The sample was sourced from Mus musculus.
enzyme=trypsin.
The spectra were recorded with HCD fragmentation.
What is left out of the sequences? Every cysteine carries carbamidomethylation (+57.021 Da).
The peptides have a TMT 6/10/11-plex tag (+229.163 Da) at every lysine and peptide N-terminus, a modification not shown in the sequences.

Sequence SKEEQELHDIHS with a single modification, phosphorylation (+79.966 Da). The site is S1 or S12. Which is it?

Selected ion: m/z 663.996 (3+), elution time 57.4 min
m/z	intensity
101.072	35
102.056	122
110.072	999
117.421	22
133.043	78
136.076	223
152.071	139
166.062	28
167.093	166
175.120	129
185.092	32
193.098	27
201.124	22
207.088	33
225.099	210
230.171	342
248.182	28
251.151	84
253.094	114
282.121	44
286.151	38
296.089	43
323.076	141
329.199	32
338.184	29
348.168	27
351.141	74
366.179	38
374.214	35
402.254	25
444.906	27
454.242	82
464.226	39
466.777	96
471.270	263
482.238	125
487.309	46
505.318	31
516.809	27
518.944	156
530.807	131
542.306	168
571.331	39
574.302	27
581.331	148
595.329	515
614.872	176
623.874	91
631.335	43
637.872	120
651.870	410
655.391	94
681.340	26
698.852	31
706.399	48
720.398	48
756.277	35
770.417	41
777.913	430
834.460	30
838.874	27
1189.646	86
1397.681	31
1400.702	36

What is seen for b6++ at 595.329, b7++ at 651.870 and b9++ at 777.913 fits S12 and does not fit S1. S12 is the modified position, so the peptide reads SKEEQELHDIHS[Phospho].

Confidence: 0.99
Matched peaks: 323.08 [y2] | 402.25 [b3++] | 466.78 [b4++] | 530.81 [b5++] | 1189.65 [b6] | 595.33 [b6++] | 651.87 [b7++] | 720.40 [b8++] | 777.91 [b9++] | 834.46 [b10++] | 225.10 [y2-H3PO4] | 338.18 [y3-H3PO4] | 631.34 [precursor-H3PO4+++] | 251.15 [LH internal] | 253.09 [HD internal] | 366.18 [LHD internal] | 487.31 [KE internal] | 101.07 [Imm-Q] | 102.06 [Imm-E] | 110.07 [Imm-H] | 230.17 [intact tag]